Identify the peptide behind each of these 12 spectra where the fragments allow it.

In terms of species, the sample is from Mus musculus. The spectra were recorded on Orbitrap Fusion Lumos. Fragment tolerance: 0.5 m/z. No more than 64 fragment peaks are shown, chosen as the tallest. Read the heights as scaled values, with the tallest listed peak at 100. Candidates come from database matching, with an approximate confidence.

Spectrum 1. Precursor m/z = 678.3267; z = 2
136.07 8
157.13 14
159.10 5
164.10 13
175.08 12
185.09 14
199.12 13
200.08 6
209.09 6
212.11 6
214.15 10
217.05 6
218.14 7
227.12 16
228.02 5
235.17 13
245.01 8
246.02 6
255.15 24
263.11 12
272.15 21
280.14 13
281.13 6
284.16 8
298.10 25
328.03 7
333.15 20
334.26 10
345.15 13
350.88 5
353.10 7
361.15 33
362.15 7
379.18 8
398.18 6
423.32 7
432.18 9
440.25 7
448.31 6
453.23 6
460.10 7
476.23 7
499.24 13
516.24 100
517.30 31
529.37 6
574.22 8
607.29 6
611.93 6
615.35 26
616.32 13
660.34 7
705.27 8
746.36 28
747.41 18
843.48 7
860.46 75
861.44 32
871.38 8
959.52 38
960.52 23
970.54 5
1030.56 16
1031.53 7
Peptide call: none found

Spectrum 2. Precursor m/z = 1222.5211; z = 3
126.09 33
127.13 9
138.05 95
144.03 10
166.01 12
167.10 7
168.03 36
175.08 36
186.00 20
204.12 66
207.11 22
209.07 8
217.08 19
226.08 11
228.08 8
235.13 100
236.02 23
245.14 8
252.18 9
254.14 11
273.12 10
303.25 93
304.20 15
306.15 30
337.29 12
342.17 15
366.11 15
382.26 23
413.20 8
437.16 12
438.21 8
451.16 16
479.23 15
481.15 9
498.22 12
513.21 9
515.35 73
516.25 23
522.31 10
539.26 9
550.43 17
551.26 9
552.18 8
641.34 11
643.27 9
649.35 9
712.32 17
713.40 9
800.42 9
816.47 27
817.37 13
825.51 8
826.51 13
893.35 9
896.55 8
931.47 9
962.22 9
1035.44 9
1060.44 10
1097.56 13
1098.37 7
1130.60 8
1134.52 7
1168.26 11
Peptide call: unassigned

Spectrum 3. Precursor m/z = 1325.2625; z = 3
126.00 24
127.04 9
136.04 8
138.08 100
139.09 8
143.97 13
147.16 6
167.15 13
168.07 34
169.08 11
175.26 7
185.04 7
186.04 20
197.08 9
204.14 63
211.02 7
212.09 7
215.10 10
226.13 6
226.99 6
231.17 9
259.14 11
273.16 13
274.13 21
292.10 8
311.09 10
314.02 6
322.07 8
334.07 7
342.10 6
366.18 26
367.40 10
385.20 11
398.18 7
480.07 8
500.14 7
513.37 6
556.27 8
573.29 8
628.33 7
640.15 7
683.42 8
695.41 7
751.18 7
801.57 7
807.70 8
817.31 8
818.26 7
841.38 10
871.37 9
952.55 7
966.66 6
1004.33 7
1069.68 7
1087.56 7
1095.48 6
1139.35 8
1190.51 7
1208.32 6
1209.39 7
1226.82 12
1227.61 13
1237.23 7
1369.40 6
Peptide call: no reliable match

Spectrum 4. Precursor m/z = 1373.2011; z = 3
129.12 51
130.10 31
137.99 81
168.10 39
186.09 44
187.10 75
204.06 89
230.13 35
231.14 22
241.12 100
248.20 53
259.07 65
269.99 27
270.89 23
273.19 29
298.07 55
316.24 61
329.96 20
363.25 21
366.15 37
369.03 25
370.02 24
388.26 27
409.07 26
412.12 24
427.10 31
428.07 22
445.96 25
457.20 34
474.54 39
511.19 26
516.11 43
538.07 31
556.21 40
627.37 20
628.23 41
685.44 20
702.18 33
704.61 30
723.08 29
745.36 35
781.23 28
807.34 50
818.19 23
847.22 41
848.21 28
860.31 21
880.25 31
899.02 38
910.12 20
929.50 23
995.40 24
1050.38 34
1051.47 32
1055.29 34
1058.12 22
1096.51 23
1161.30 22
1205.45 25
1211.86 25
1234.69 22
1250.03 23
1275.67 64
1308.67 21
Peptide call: no reliable match

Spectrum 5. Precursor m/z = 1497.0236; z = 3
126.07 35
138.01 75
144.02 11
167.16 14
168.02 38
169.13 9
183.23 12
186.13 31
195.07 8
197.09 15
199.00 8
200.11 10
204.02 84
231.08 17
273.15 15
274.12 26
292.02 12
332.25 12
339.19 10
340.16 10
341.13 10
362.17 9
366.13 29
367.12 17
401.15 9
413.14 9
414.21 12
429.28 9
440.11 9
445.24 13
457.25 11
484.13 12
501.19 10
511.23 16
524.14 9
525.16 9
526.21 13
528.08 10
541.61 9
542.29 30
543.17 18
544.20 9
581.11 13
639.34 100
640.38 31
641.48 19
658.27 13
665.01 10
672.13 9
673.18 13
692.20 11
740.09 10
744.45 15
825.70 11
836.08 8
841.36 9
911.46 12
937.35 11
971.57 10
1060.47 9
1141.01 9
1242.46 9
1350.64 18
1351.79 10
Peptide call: none found

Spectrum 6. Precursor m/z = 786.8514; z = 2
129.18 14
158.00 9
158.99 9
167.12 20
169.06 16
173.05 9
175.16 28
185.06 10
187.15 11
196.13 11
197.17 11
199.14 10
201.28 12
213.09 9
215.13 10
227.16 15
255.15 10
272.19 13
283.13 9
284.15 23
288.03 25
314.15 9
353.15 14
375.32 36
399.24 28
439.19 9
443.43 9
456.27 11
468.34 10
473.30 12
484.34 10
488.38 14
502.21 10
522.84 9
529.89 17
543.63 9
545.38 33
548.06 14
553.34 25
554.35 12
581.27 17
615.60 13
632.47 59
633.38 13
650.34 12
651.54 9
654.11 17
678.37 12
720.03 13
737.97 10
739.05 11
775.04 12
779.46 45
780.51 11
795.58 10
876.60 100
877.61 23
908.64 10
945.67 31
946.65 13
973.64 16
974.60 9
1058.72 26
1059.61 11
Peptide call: Y[Phospho]AT[Phospho]MK[Acetyl]RMLSLR at M+1
Estimated confidence: toss-up, 60%
Next best: [Acetyl]-YAT[Phospho]MKRMLS[Phospho]LR at M+1 - long shot, 30%
Same sequence; the site is what is uncertain.
Assignments, assuming the first: 175.16 -> y1; 375.32 -> y3; 473.30 -> y7^2+; 488.38 -> y4; 945.67 -> y7; 946.65 -> y7 isotope

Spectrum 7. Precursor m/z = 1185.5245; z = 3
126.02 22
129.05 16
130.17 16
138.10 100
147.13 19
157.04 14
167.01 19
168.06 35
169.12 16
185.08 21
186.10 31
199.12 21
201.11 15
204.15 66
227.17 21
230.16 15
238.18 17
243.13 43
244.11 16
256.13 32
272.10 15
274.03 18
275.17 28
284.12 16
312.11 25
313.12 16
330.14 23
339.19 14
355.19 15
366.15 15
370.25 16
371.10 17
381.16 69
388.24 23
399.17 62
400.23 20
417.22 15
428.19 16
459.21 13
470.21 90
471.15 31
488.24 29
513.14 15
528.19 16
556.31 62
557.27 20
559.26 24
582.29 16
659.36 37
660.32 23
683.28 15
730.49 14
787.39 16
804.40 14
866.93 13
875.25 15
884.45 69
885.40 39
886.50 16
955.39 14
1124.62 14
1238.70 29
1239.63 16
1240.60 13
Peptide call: not identified

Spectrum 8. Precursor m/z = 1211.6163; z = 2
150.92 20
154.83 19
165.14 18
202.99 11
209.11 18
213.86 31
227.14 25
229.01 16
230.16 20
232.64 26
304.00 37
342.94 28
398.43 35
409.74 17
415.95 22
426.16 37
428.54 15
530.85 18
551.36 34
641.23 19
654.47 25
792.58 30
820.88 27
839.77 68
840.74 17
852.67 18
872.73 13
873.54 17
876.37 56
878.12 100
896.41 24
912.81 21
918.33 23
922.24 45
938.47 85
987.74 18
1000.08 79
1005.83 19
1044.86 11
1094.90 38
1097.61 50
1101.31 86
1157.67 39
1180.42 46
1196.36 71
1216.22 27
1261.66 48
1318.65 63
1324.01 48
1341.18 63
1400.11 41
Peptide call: no reliable match

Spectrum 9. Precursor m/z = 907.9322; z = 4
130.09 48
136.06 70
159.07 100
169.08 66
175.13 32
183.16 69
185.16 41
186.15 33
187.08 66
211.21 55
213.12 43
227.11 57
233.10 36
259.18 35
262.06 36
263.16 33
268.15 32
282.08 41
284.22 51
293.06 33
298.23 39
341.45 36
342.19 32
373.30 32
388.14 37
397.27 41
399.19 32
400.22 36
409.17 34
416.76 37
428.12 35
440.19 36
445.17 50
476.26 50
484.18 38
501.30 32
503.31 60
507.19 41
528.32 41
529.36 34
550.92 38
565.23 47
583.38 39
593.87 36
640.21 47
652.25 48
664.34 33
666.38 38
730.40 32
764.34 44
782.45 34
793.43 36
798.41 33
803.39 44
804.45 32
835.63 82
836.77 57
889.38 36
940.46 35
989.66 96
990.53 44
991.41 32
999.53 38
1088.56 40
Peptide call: unknown

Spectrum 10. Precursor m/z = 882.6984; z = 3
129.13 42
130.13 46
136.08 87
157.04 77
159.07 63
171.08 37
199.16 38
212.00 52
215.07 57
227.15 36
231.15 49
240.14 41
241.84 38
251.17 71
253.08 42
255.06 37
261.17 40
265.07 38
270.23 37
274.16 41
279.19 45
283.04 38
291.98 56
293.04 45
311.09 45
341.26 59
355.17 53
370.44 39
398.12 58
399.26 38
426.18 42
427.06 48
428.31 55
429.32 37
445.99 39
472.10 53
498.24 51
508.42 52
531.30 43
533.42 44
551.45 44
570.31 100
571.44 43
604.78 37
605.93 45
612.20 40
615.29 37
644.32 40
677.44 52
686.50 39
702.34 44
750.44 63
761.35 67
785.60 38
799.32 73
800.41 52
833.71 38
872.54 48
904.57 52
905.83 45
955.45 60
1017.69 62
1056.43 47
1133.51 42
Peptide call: no confident match

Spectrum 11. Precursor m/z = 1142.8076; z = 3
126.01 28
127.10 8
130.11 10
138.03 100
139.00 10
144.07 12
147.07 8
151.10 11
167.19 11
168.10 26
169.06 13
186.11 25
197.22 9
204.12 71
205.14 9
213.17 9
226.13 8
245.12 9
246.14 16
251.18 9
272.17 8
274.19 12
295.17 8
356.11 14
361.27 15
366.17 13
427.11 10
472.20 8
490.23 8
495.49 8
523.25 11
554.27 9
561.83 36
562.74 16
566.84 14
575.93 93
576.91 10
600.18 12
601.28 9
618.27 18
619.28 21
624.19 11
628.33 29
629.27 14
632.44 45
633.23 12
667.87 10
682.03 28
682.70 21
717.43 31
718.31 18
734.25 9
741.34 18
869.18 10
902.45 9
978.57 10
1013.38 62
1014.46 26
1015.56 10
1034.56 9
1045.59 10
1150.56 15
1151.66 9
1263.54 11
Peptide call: no peptide assigned

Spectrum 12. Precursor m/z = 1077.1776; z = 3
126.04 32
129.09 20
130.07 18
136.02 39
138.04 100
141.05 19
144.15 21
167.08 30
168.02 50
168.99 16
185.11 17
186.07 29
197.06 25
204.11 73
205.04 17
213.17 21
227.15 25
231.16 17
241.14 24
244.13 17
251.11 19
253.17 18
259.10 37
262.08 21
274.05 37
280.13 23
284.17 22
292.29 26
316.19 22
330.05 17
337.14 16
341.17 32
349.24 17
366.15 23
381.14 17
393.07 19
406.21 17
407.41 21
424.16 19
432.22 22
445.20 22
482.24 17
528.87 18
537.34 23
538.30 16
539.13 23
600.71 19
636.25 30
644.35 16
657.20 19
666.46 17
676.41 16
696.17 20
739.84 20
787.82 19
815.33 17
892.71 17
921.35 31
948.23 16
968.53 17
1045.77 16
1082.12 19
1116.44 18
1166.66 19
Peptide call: none found